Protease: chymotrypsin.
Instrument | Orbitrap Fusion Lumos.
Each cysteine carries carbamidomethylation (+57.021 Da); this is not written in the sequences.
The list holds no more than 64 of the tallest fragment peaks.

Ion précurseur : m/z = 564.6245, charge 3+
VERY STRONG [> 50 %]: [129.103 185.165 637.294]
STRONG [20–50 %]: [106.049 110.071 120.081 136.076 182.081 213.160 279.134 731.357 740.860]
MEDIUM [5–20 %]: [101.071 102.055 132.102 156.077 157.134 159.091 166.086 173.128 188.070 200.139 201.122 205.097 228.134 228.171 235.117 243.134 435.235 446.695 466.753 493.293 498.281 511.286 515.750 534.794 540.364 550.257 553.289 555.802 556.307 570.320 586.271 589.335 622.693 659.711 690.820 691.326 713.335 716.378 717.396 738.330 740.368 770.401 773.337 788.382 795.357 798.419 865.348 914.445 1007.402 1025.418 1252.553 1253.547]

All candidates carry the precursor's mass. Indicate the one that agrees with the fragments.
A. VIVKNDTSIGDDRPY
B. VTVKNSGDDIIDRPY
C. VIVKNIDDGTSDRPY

C fits best. The number of matched b and y ions is 8 for A, 5 for B and 12 for C.

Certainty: very strong, 99%
Fragment matches:
ion	m/z
a2	185.165
y5	637.294
b2	213.160
immonium Y	136.076
y13-H2O++	731.357
y1	182.081
y2	279.134
y9	1025.418
y7	795.357
y13++	740.368
y3	435.235
y11 isotope	1253.547
y11	1252.553
y12++ isotope	691.326
y12++	690.820
y9-H2O	1007.402
y14-NH3++	788.382
y4	550.257
y6	738.330
y8-H2O++	446.695